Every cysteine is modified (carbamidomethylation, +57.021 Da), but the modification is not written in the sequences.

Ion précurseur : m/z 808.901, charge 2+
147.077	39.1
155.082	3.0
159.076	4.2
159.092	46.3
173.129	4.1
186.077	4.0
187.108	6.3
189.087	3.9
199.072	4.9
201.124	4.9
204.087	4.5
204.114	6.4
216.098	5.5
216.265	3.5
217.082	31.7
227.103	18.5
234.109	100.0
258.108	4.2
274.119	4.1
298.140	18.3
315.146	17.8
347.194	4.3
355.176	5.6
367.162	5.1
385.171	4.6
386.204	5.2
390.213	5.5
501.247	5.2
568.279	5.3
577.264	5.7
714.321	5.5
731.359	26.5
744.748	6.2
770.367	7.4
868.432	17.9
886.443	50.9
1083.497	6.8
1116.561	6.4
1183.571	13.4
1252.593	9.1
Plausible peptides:
  VSWQEKQPEASISQ (99%)
Explained intensity: 85%
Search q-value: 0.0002
From protein: Protein mono-ADP-ribosyltransferase PARP4 (Parp4, E9PYK3)
Assignments: 147.077 (y1); 159.076 (internal-AS); 159.092 (Imm-W); 173.129 (internal-SI-CO); 187.108 (b2); 201.124 (internal-SI); 216.098 (y2-H2O); 217.082 (y2-NH3); 227.103 (internal-PE); 234.109 (y2); 258.108 (internal-QE); 274.119 (internal-SW); 298.140 (internal-PEA); 315.146 (internal-WQ); 347.194 (y3); 355.176 (b3-H2O); 385.171 (internal-PEAS); 386.204 (internal-QEK); 501.247 (b4); 731.359 (y7); 868.432 (b7-H2O); 886.443 (b7); 1116.561 (y10); 1183.571 (b10); 1252.593 (b11-H2O)

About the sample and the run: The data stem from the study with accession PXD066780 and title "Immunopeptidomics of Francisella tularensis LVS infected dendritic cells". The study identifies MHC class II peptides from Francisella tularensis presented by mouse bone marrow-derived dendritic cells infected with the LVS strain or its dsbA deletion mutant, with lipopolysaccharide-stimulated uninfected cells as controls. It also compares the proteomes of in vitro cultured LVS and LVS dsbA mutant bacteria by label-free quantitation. Which protease was used? None; the peptides were measured undigested. MS/MS acquired on Q Exactive.